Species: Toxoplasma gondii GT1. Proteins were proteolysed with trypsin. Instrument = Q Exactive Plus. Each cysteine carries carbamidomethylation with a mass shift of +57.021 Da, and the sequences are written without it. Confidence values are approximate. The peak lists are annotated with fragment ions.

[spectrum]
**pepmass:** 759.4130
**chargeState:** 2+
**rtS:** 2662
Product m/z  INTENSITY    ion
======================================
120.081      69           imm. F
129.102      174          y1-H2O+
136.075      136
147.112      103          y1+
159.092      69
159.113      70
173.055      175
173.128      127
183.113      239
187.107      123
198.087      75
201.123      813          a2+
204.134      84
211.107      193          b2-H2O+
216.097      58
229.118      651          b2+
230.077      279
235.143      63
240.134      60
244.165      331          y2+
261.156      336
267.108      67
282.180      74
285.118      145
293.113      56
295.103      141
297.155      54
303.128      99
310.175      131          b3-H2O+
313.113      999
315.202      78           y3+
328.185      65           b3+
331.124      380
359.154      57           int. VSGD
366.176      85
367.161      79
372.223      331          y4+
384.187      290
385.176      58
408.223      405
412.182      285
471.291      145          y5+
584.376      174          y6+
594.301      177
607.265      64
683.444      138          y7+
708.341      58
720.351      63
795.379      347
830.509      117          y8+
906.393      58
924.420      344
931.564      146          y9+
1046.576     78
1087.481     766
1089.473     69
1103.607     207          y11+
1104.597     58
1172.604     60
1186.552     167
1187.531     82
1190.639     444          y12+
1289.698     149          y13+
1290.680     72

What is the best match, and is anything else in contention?
EVVSGDTFVLVGAPK
Certainty: almost certain, 99%

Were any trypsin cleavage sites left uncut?
There are none.

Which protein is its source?
Nuclease and tudor domain-containing protein (TGGT1_238050, S7URW3), residues 10 to 24.

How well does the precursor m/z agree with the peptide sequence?
theoretical_mz=759.4141; error=-1.5 ppm.

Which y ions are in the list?
y1, y2, y3, y4, y5, y6, y7, y8, y9, y11, y12 and y13.